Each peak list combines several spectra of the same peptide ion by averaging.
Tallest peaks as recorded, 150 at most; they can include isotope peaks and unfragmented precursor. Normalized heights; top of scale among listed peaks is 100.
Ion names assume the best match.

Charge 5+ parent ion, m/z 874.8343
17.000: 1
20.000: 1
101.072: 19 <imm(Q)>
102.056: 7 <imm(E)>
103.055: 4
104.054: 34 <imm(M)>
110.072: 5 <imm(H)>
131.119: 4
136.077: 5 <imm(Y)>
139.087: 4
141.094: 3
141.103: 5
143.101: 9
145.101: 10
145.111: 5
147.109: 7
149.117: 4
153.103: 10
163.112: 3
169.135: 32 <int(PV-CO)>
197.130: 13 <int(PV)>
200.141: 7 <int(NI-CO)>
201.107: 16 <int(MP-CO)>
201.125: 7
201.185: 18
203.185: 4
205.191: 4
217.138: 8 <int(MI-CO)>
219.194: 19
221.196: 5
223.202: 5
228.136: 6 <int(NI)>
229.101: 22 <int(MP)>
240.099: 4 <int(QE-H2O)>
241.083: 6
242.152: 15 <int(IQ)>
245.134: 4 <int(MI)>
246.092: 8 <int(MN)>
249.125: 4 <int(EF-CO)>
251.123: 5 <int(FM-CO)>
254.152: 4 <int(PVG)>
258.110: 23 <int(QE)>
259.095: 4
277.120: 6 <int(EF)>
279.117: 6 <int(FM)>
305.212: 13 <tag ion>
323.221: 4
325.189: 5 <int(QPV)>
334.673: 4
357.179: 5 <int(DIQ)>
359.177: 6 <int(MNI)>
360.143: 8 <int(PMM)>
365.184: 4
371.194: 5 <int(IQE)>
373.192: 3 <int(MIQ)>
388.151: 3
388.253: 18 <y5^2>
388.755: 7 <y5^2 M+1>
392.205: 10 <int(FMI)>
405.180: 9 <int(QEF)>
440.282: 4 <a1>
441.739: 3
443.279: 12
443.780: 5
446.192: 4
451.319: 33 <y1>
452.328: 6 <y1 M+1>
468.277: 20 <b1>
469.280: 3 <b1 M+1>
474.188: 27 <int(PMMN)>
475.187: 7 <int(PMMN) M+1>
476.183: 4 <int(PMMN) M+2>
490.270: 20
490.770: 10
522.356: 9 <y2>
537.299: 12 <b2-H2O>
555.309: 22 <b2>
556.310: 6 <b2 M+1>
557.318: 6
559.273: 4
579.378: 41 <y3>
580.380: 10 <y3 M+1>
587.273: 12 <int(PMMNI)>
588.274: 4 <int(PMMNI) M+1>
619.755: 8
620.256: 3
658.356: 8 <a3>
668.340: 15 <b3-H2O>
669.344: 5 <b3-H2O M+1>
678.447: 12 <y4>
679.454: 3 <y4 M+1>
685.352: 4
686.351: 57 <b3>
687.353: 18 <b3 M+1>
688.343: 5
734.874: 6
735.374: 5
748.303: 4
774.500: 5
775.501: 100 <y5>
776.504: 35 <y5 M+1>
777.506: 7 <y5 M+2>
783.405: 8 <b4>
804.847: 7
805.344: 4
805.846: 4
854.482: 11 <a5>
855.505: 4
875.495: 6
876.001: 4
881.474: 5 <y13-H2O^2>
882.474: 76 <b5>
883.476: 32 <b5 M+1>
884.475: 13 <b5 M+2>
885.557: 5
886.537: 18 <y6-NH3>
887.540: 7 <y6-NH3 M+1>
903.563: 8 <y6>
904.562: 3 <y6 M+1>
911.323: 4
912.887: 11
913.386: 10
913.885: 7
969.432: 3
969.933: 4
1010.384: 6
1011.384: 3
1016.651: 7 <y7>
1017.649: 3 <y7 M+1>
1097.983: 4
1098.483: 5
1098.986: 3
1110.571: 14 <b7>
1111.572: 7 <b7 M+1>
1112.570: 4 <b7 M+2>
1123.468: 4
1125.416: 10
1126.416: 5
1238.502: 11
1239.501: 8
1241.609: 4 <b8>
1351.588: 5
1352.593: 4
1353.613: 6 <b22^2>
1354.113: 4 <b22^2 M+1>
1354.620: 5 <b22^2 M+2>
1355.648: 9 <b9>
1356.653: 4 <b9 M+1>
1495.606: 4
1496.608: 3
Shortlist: {"[iTRAQ8plex]-YSMPVPMMNIIN[Deamidated]GGEHADN[Deamidated]NVDIQEFMIQPVGAK[iTRAQ8plex]": 0.40, "[iTRAQ8plex]-YSMPVPMMNIIN[Deamidated]GGEHADNN[Deamidated]VDIQEFMIQPVGAK[iTRAQ8plex]": 0.40, "[iTRAQ8plex]-YSMPVPMMNIINGGEHADN[Deamidated]N[Deamidated]VDIQEFMIQPVGAK[iTRAQ8plex]": 0.05}
Protein match: Enolase (eno, P0A6P9)
Location: 144-177

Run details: The sample comes from Escherichia coli. The technique used to fragment the peptides was HCD.